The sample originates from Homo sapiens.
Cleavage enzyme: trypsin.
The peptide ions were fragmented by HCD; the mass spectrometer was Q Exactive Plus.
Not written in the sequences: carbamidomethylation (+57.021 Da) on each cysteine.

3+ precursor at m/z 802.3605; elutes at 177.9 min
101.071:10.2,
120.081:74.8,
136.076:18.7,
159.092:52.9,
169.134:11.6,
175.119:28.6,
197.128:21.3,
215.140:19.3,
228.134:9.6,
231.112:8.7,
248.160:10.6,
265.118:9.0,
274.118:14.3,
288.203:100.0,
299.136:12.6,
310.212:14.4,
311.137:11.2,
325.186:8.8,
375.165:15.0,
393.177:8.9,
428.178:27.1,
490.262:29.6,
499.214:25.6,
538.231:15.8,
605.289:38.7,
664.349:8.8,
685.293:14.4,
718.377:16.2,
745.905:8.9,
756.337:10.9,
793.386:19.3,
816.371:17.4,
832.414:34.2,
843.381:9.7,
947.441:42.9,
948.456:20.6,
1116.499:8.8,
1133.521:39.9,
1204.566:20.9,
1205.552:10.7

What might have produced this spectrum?
GSFTYFAPSNEAWDNLDSDIR, probability 99%

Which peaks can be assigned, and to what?
175.119 -> y_1, 288.203 -> y_2, 490.262 -> y_4, 605.289 -> y_5, 718.377 -> y_6, 832.414 -> y_7, 947.441 -> y_8, 1133.521 -> y_9, 1204.566 -> y_10, 816.371 -> y_14++, 393.177 -> b_4, 1116.499 -> y_9-NH3, 843.381 -> y_15-NH3++, 274.118 -> b_3-H2O, 375.165 -> b_4-H2O, 538.231 -> b_5-H2O, 685.293 -> b_6-H2O, 756.337 -> b_7-H2O, 228.134 -> internal NL, 265.118 -> internal TY, 299.136 -> internal PSN, 311.137 -> internal YF, 428.178 -> internal PSNE, 499.214 -> internal PSNEA, 120.081 -> Imm-F, 136.076 -> Imm-Y, 159.092 -> Imm-W

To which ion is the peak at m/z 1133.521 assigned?
The annotation at m/z 1133.521 is y_9, which stands for the last 9 residues (WDNLDSDIR), charge 1+.

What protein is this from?
Periostin (POSTN, Q15063), residues 130 to 150.

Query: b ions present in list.
b4.

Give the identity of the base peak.
m/z: 288.203 | Ion: y_2 | Description: the last 2 residues (IR), charge 1+